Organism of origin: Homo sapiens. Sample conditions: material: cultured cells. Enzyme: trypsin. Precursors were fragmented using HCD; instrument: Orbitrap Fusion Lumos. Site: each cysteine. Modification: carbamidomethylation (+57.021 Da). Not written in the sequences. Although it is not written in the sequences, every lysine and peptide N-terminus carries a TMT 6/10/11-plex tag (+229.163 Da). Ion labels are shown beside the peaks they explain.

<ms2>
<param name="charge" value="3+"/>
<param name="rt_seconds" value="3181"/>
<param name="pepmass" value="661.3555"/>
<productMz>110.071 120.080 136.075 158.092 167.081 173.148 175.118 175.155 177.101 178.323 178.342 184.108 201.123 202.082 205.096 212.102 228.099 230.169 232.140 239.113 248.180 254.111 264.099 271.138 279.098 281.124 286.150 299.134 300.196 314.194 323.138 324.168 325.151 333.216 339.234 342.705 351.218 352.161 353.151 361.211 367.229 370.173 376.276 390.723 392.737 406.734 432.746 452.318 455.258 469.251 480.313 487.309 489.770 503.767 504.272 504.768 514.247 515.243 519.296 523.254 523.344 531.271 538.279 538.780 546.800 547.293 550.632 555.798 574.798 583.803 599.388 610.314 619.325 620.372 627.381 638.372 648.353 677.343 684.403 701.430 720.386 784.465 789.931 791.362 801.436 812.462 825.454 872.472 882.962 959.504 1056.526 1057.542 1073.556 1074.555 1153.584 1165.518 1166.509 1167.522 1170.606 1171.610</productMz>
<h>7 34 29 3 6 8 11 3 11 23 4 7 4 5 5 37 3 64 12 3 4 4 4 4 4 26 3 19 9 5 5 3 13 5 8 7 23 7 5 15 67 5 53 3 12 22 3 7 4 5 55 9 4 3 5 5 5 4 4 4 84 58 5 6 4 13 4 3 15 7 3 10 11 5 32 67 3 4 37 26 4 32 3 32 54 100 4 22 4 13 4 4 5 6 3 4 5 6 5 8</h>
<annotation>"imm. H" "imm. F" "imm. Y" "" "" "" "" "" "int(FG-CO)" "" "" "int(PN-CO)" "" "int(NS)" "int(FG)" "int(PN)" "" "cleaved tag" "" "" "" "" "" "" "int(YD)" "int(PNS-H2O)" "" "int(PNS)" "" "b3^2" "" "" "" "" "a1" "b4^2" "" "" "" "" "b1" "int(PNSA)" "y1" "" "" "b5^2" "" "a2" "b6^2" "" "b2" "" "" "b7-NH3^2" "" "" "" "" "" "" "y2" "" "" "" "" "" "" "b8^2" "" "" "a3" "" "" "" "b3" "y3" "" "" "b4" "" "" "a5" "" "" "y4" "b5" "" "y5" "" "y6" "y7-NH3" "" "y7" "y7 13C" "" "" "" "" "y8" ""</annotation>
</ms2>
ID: HLFGQPNSAYDFK, 0.99
Modifications: only the fixed ones; Molecular formula: C87[13C]8H138N20[15N]2O24; Measured neutral mass: 1981.045 Da; Stretches of unproven order: none